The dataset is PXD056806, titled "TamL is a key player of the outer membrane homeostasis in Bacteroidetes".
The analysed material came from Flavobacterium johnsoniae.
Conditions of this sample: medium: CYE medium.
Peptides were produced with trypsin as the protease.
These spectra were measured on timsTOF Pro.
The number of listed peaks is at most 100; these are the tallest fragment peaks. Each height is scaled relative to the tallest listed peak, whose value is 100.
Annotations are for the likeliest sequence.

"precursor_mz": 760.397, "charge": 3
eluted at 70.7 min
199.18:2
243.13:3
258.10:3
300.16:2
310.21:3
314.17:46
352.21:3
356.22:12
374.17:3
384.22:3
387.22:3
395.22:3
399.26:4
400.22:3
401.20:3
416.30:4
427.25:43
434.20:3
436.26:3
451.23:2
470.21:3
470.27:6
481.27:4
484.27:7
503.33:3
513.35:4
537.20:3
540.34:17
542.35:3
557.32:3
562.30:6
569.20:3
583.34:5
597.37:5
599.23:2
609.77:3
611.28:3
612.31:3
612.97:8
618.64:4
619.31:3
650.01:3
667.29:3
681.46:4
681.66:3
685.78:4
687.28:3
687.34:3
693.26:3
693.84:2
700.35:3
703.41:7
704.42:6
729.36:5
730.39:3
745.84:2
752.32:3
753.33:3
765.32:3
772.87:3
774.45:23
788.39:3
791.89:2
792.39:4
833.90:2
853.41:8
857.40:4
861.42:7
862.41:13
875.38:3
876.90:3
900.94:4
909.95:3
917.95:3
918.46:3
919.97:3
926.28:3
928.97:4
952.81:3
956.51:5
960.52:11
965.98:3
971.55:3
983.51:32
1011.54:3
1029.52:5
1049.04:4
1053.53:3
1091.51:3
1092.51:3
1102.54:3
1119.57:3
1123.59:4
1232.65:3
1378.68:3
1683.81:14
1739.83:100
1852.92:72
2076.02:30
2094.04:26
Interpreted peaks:
1739.83: y15
1852.92: y16
314.17: b3
427.25: b4
983.51: y17^2
774.45: y7
540.34: b5
356.22: int LEL
960.52: y8
861.42: y15-H2O^2
703.41: y6
562.30: y9^2
597.37: b6
416.30: y3
399.26: a4
1123.59: y9
917.95: y16-H2O^2
352.21: y6^2
918.46: y16-NH3^2
374.17: int GTNT
503.33: y4
Peptide: ALELIGTNTNEYWAAESLKR, probability 0.99
Modified residues: none; Molecular formula: C101H159N27O33; Matched intensity: 55%; Measured neutral mass: 2278.169 Da